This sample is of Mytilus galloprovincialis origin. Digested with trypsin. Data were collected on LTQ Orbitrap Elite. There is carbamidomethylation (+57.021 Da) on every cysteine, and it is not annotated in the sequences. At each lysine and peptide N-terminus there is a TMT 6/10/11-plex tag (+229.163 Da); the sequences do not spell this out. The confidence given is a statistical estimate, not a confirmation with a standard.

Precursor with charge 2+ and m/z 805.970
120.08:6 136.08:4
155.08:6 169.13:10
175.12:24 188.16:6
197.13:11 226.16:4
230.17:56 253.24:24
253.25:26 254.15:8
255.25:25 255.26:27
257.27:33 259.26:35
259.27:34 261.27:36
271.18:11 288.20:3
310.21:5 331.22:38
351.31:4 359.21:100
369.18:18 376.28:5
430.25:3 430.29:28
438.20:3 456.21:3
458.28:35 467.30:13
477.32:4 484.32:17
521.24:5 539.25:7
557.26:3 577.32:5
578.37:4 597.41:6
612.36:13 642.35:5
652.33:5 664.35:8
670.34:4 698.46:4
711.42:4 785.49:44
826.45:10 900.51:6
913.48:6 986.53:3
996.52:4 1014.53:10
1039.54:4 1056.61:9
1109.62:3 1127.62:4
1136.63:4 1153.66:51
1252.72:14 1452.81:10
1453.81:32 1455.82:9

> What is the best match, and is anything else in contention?
EVPGVDSTLPVIR (prob. 99%)

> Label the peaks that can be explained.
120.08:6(?) 136.08:4(?)
155.08:6(int. PG) 169.13:10(int. VP-CO)
175.12:24(y1+) 188.16:6(?)
197.13:11(int. VP) 226.16:4(?)
230.17:56(intact tag) 253.24:24(?)
253.25:26(?) 254.15:8(int. VPG)
255.25:25(?) 255.26:27(?)
257.27:33(?) 259.26:35(?)
259.27:34(?) 261.27:36(?)
271.18:11(y2-NH3+) 288.20:3(y2+)
310.21:5(int. LPV) 331.22:38(a1+)
351.31:4(?) 359.21:100(b1+)
369.18:18(int. PGVD) 376.28:5(?)
430.25:3(?) 430.29:28(a2+)
438.20:3(?) 456.21:3(int. PGVDS)
458.28:35(b2+) 467.30:13(y4-NH3+)
477.32:4(?) 484.32:17(y4+)
521.24:5(?) 539.25:7(?)
557.26:3(int. PGVDST) 577.32:5(?)
578.37:4(?) 597.41:6(y5+)
612.36:13(b4+) 642.35:5(?)
652.33:5(?) 664.35:8(?)
670.34:4(?) 698.46:4(y6+)
711.42:4(b5+) 785.49:44(y7+)
826.45:10(b6+) 900.51:6(y8+)
913.48:6(b7+) 986.53:3(?)
996.52:4(b8-H2O+) 1014.53:10(b8+)
1039.54:4(?) 1056.61:9(y10+)
1109.62:3(?) 1127.62:4(b9+)
1136.63:4(y11-NH3+) 1153.66:51(y11+)
1252.72:14(y12+) 1452.81:10(?)
1453.81:32(?) 1455.82:9(?)

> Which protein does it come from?
Pyruvate dehydrogenase phosphatase regulatory subunit (MGAL_10B084078, A0A8B6DJK7), residues 276 to 288.